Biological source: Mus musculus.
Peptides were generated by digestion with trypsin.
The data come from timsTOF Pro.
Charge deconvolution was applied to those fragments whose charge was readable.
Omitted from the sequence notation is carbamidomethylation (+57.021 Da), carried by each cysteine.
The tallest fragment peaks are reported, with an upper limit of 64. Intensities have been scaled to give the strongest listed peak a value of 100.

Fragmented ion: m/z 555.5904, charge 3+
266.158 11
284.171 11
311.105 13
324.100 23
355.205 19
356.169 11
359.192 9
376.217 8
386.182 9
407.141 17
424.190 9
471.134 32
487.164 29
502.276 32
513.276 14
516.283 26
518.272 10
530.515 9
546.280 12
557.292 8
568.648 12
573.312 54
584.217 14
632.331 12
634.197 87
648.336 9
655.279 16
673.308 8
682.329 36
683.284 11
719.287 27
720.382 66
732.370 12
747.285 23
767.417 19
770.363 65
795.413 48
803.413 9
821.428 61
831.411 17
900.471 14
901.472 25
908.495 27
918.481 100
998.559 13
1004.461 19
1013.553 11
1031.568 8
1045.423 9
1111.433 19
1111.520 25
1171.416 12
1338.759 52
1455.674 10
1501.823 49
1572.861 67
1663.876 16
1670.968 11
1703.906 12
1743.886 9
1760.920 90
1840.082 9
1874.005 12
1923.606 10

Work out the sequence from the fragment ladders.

The 3+ precursor ion, m/z 555.5904, has neutral mass 1663.749 Da.

y ladder, starting at 19.018 for water plus a proton, read from the C-terminus:
y2 284.171: +265.153 = a gap (could be H + K, in either order)
y3 355.205: +71.034 = A
y4 502.276: +147.071 = F
y5 573.312: +71.036 = A
y6 720.382: +147.070 = F
y7 821.428: +101.046 = T
y8 918.481: +97.053 = P
y9 1031.568: +113.087 = L/I
Step from the last y ion to MH+: 633.19 = an open gap

b ladder as read from the N-terminus, with a proton (1.007) as the base:
b2 324.100: +323.093 = a gap (could be C(+57.02) + Y, in either order)
b3 487.164: +163.064 = Y
b4 634.197: +147.033 = M(+15.99)
b5 747.285: +113.088 = L/I

Partial sequence: <gap 323.093>YM[+15.9949]LPTFAFA<gap 265.153>. L = Leu or Ile.

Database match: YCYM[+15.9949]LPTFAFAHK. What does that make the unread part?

Gap 323.093 -> YC[+57.0215] (323.094)
Gap 265.153 -> HK (265.154)
The peptide's calculated mass is 1663.753 Da.

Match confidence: 0.99
Labelled peaks:
y2-H2O: 266.16
y2: 284.17
b2: 324.10
y3: 355.21
int(FAH): 356.17
int(YM[+15.9949]L): 424.19
int(CYM[+15.9949]): 471.13
b3: 487.16
y4: 502.28
y9^2: 516.28
y5: 573.31
int(CYM[+15.9949]L): 584.22
b4: 634.20
b5-CH4SO: 683.28
a5: 719.29
y6: 720.38
b5: 747.29
y7-H2O: 803.41
y7: 821.43
y8-H2O: 900.47
y8: 918.48
y9-H2O: 1013.55
y9: 1031.57